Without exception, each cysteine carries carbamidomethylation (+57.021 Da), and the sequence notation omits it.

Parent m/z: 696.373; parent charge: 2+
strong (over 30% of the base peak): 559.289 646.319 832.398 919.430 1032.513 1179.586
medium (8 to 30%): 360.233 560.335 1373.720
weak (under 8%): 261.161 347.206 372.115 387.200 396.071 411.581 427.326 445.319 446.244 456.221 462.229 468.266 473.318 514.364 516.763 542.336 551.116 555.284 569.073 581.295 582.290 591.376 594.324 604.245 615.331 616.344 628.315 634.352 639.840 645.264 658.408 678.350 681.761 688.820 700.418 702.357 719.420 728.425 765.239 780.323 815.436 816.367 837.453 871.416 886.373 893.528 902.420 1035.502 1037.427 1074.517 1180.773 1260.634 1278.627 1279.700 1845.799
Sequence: IVFLSWSPDTAR, 99%
Mods: none
Calculated monoisotopic mass: 1390.7245 Da
Bond coverage: 9 of 11
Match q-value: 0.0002
Protein match: Actin-depolymerizing factor (AM587_10014269, W2IRR1)
Location: 86-97
Measured neutral mass: 1390.731 Da
Fragment matches: 347.21 = y3; 462.23 = y4; 559.29 = y5; 646.32 = y6; 832.40 = y7; 919.43 = y8; 1032.51 = y9; 516.76 = y9²⁺; 1179.59 = y10; 1278.63 = y11; 639.84 = y11²⁺; 360.23 = b3; 473.32 = b4; 560.34 = b5; 628.32 = y6-H2O; 902.42 = y8-NH3; 581.30 = y10-H2O²⁺; 1260.63 = y11-H2O; 542.34 = b5-H2O; 728.43 = b6-H2O; 815.44 = b7-H2O; 445.32 = a4; 261.16 = internal FL

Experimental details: This one is from Phytophthora nicotianae. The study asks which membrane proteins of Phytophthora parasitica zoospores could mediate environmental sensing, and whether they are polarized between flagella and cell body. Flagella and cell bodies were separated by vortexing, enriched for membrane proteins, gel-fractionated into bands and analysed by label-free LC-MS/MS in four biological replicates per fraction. The sample: material: zoospore flagella membrane fraction; time: zoospore stage; medium: V8 liquid medium, then 2% water agar for 7 days, zoospores released in water; extract: membrane-enriched (Mem-PER), SDS-PAGE gel band in-gel tryptic digest. Enzyme used for proteolysis: trypsin. Acquired on timsTOF Pro.